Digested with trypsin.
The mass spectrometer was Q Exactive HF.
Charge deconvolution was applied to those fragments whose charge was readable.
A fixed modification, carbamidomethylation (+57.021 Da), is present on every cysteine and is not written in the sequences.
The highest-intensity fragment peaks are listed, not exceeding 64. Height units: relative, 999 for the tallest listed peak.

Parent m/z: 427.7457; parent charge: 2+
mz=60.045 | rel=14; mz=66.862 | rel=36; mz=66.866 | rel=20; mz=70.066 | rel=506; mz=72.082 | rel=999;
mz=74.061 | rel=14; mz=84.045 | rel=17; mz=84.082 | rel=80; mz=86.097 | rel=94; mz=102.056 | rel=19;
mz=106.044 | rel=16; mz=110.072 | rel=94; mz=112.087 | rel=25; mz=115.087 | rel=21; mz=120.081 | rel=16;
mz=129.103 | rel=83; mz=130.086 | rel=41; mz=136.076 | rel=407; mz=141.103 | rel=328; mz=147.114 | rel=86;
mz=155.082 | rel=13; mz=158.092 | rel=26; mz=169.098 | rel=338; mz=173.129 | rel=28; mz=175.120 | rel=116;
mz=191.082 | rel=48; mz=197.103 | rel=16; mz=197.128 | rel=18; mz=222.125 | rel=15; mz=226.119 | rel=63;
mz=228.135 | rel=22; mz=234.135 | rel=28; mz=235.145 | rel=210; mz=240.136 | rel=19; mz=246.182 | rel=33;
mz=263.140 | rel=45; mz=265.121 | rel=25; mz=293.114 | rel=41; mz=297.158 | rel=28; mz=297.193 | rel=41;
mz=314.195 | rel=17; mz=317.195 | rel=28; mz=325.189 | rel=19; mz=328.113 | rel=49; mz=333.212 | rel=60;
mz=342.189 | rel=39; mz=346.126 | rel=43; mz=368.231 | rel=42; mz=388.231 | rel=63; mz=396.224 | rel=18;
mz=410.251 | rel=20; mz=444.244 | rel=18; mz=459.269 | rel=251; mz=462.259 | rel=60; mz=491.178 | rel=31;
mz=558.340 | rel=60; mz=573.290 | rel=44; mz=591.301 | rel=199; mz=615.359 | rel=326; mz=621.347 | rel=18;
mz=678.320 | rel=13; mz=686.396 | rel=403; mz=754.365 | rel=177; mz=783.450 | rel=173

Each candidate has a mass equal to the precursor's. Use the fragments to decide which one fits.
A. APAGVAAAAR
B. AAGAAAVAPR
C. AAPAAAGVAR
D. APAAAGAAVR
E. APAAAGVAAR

Answer: A (APAGVAAAAR). b and y ions with a match: 12 for A, 2 for B, 4 for C, 6 for D and 7 for E.

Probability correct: 0.99
Fragment assignments:
70.066: immonium P
72.082: immonium V
112.087: immonium R-NH3
141.103: a2
158.092: y1-NH3
169.098: b2
175.120: y1
222.125: b3-H2O
226.119: internal-PAG
228.135: internal-AGV
240.136: b3
297.158: b4
317.195: y3
325.189: internal-PAGV
368.231: a5
388.231: y4
396.224: b5
459.269: y5
558.340: y6
615.359: y7
686.396: y8
783.450: y9